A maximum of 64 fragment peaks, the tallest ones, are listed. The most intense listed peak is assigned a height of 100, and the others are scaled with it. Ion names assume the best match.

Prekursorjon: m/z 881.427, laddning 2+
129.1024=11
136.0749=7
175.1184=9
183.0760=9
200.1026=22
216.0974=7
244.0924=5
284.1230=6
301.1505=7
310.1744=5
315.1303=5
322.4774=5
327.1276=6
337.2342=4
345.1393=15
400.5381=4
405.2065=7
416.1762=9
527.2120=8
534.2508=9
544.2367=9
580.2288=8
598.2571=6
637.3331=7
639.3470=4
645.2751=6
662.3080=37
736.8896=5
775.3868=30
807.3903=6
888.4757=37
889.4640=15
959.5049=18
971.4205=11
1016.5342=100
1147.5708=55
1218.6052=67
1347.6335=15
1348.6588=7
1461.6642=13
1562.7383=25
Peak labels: y9 at 1016.5342, y11 at 1218.6052, y10 at 1147.5708, y7 at 888.4757, y5 at 662.3080, y6 at 775.3868, y14 at 1562.7383, b2 at 200.1026, y8 at 959.5049, internal TNE at 345.1393, y12 at 1347.6335, y1 at 175.1184, internal TNEA at 416.1762, b2-NH3 at 183.0760, b5 at 544.2367, y4 at 534.2508, b5-NH3 at 527.2120, b3 at 301.1505, y3 at 405.2065, internal TN at 216.0974, internal TNE-H2O at 327.1276, y5-NH3 at 645.2751, b3-NH3 at 284.1230, internal NEA at 315.1303, internal NE at 244.0924
Rank 1: AQTNEAMGALIQETER
Certainty: 99%
Mods: none; Formula: C71H120N22O28S; Share of listed intensity explained: 82%; Cleavages seen: 13 of 15; Protein match: Amidohydrolase amhX (BATR1942_20150, A0ABM5M4H0); Position in protein: 244-259; Precursor neutral mass: 1760.839 Da

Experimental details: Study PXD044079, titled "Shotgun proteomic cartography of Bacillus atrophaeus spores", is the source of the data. Taxonomy: Bacillus atrophaeus ATCC 9372. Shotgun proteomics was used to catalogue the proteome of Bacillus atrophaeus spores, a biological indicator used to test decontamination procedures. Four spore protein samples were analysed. Sample conditions: strain: ATCC 9372; material: spores; extract: SDS-PAGE single band, trypsin digest. Proteolytic enzyme: trypsin. Measured on Q Exactive HF.